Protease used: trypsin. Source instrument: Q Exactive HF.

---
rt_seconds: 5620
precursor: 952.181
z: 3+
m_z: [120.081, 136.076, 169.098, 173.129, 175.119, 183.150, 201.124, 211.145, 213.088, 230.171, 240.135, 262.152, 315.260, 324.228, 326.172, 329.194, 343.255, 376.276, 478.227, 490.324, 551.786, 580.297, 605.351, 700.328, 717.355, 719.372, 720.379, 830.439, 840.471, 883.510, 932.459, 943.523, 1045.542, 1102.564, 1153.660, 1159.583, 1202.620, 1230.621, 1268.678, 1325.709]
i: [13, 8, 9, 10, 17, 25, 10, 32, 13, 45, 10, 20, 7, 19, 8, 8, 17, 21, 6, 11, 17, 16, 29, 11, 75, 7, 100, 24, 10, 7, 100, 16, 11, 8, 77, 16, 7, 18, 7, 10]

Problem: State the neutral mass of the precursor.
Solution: (m/z − 1.00728) × 3 = 2853.521 Da.

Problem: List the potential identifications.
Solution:
* [TMT6plex]-LFDDPDLGGAVSLGDPLLLPAASESR: 99%

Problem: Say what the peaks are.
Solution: 120.08 imm. F | 169.10 PA internal | 173.13 SL-CO internal | 175.12 y1 | 183.15 PL-CO internal | 201.12 SL internal | 211.15 PL internal | 213.09 DP internal | 230.17 tag ion | 240.14 PAA internal | 262.15 y2 | 315.26 a1 | 324.23 PLL internal | 326.17 PDL internal | 343.26 b1 | 478.23 y4 | 490.32 b2 | 605.35 b3 | 700.33 y7-NH3 | 717.36 y7 | 720.38 b4 | 830.44 y8 | 932.46 b6 | 943.52 y9 | 1045.54 b7 | 1102.56 b8 | 1153.66 y11 | 1159.58 b9 | 1230.62 b10 | 1268.68 y12 | 1325.71 y13